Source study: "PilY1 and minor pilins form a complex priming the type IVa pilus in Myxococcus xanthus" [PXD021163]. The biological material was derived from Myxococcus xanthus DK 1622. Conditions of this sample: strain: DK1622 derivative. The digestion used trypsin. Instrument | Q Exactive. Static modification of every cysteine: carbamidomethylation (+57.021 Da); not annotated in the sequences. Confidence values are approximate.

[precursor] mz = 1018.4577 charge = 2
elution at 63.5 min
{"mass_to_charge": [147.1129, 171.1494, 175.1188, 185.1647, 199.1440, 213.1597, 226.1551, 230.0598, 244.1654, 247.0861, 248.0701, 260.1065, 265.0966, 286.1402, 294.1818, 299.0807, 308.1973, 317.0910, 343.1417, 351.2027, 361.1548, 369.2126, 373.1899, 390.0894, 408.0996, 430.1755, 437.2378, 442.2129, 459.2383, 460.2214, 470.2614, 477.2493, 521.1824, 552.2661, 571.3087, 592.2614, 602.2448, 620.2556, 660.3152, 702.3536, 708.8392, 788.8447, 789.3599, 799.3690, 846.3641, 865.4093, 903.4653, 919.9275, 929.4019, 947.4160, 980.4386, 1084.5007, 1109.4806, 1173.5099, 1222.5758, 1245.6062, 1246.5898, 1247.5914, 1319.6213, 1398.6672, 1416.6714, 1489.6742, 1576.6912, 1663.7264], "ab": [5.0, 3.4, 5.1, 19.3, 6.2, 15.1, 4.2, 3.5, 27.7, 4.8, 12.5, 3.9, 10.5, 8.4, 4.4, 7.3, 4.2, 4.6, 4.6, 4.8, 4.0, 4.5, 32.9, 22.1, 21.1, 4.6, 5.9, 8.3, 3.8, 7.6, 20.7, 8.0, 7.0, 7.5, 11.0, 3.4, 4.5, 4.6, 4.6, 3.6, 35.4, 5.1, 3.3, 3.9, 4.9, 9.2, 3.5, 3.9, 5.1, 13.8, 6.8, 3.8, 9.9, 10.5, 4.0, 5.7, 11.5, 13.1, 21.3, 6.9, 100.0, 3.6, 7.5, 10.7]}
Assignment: LVCSCPPIEDYMTPEPK - 99%
Mods: only the fixed ones; Molecular formula: C88H138N20O29S3; Precursor mass error: -4.5 ppm; Intensity explained: 71%; Organism: Myxococcus xanthus; Observed mass: 2034.901 Da; Order not shown by the fragments: L1-V2
Peaks accounted for:
* 147.1129 = y1
* 244.1654 = y2
* 470.2614 = y4
* 571.3087 = y5
* 702.3536 = y6
* 865.4093 = y7
* 980.4386 = y8
* 1109.4806 = y9
* 1222.5758 = y10
* 1319.6213 = y11
* 660.3152 = y11^2
* 1416.6714 = y12
* 708.8392 = y12^2
* 1576.6912 = y13
* 213.1597 = b2
* 373.1899 = b3
* 460.2214 = b4
* 620.2556 = b5
* 1663.7264 = b14
* 226.1551 = y2-H2O
* 1398.6672 = y12-H2O
* 442.2129 = b4-H2O
* 602.2448 = b5-H2O
* 185.1647 = a2
* 592.2614 = a5
* 230.0598 = int(CS-H2O)
* 248.0701 = int(CS)
* 260.1065 = int(VC)
* 308.1973 = int(PPI)
* 390.0894 = int(CSC-H2O)
* 408.0996 = int(CSC)
* 437.2378 = int(PPIE)
* 552.2661 = int(PPIED)